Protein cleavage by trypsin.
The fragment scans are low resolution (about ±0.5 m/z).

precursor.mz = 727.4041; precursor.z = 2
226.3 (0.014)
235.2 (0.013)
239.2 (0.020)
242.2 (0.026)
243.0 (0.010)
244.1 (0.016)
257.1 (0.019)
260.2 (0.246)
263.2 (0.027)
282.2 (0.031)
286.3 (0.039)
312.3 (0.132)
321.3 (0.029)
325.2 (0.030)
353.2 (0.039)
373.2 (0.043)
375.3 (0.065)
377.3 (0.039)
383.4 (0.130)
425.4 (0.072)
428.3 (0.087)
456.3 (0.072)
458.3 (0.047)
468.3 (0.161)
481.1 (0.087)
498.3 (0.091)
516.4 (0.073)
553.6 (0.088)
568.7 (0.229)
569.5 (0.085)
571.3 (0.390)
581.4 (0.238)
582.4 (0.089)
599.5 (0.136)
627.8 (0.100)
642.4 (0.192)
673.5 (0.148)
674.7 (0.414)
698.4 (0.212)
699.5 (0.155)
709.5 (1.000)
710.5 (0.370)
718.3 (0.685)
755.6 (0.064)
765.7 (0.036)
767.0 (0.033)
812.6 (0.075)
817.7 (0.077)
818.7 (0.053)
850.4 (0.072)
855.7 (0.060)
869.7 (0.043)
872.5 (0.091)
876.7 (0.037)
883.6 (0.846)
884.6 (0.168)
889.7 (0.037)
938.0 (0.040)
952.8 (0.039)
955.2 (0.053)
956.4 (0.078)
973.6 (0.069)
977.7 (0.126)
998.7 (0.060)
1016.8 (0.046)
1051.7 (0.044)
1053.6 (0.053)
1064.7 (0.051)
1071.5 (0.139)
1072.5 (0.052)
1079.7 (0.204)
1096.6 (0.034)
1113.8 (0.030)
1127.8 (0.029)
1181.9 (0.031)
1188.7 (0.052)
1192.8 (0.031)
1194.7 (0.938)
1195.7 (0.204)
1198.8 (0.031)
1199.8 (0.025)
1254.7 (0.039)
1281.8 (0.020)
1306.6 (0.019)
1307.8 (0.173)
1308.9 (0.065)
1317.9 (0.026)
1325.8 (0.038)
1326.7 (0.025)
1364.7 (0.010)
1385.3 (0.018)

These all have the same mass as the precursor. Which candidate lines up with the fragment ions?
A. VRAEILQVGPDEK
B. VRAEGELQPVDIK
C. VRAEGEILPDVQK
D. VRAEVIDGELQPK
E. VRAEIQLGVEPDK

Answer: B
The b and y ions that match come to 7 for A, 17 for B, 11 for C, 7 for D and 8 for E.

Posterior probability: 0.99
What each peak is: y2+ at 260.2, y3+ at 375.3, y5+ at 571.3, y6+ at 699.5, y7+ at 812.6, y9+ at 998.7, y10+ at 1127.8, y11+ at 1198.8, b4+ at 456.3, b6+ at 642.4, b7+ at 755.6, b8+ at 883.6, b10+ at 1079.7, b11+ at 1194.7, b12+ at 1307.8, y2-H2O+ at 242.2, b2-NH3+ at 239.2, a4+ at 428.3, a10+ at 1051.7, precursor-H2O++ at 718.3, b8+ iso1 at 884.6, b11+ iso1 at 1195.7, y11+ iso1 at 1199.8, b12+ iso1 at 1308.9